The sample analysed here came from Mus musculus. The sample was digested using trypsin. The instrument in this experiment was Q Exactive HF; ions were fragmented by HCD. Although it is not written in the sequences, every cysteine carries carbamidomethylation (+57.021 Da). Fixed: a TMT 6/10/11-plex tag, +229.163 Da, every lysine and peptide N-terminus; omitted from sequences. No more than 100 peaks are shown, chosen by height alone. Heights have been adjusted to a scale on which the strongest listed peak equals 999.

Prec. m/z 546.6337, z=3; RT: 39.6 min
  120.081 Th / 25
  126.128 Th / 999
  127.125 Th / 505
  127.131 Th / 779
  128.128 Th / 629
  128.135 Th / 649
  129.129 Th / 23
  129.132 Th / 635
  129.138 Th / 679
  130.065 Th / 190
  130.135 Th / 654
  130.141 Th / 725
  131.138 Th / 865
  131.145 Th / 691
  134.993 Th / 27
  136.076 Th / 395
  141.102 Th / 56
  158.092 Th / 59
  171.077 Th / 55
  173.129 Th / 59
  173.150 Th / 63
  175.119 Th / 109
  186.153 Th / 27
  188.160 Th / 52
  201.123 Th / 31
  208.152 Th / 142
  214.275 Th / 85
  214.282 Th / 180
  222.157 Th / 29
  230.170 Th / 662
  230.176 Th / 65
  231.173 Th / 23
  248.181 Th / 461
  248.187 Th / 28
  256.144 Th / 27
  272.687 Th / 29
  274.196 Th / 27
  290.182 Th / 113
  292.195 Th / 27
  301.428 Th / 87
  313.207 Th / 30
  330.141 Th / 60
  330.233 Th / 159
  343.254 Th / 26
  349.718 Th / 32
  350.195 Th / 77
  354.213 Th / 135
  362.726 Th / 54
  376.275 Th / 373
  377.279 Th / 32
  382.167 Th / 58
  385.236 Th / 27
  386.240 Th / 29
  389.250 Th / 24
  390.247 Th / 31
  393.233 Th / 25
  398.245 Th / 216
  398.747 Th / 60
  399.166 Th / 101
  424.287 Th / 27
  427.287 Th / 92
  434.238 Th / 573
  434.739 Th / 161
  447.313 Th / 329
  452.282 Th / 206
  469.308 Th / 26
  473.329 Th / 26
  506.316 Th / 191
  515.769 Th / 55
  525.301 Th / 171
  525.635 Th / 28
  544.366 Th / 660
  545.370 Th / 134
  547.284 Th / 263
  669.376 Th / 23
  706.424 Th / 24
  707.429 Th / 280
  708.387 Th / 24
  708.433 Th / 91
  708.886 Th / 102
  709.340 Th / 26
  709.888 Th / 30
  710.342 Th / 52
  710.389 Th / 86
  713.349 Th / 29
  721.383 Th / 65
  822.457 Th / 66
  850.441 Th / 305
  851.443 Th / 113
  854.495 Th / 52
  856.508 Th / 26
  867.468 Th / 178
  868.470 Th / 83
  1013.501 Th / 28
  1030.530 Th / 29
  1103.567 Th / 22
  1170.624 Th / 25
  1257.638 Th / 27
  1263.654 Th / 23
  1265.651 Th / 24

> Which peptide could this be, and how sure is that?
#1 M[Oxidation]RPWDYPAK: 95%

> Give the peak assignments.
126.128 = reporter ion | 127.125 = reporter ion | 127.131 = reporter ion | 128.128 = reporter ion | 128.135 = reporter ion | 129.129 = reporter ion | 129.132 = reporter ion | 129.138 = reporter ion | 130.135 = reporter ion | 130.141 = reporter ion | 131.138 = reporter ion | 131.145 = reporter ion | 136.076 = immonium Y | 230.170 = whole tag | 231.173 = whole tag isotope | 272.687 = y3 2+ | 376.275 = y1 | 377.279 = y1 isotope | 399.166 = PWD internal | 447.313 = y2 | 469.308 = b2-CH4SO | 525.301 = precursor-CH4SO 3+ | 525.635 = precursor-CH4SO 3+ isotope | 544.366 = y3 | 545.370 = y3 isotope | 707.429 = y4 | 708.433 = y4 isotope | 822.457 = y5 | 867.468 = b5-CH4SO | 868.470 = b5-CH4SO isotope | 1030.530 = b6-CH4SO

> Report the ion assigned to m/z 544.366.
That peak, m/z 544.366, is y3: the last 3 residues (PAK), charge 1+.